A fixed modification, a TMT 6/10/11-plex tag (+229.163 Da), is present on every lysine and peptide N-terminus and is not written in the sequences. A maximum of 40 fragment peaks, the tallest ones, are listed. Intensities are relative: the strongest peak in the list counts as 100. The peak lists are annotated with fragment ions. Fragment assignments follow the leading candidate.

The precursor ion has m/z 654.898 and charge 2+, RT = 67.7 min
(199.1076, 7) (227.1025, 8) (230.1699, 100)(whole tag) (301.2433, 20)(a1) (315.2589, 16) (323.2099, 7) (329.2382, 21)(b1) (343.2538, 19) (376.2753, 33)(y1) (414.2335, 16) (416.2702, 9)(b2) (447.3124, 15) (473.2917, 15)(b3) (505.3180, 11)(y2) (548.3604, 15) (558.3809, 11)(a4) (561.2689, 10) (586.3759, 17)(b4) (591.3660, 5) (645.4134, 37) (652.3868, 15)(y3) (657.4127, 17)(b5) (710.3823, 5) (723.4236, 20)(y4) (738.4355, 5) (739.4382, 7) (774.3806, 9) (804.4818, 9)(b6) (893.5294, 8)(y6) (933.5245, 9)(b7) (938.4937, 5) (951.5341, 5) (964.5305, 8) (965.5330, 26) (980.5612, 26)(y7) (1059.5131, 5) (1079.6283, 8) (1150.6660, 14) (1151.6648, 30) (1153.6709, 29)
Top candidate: VSGIAFEK
Estimated confidence: near certain, 99%
Alternatives: none close
Formula: C55[13C]8H103N11[15N]2O16; Matched intensity: 52%; Source protein: Membrane-bound acylglycerophosphatidylinositol O-acyltransferase frj (frj, Q9VMD5); Organism: Drosophila melanogaster; Observed mass: 1307.781 Da

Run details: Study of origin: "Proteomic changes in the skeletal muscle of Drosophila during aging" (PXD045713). Sample from Drosophila melanogaster. Proteolytic enzyme: trypsin. Run on Orbitrap Fusion, fragmented with HCD.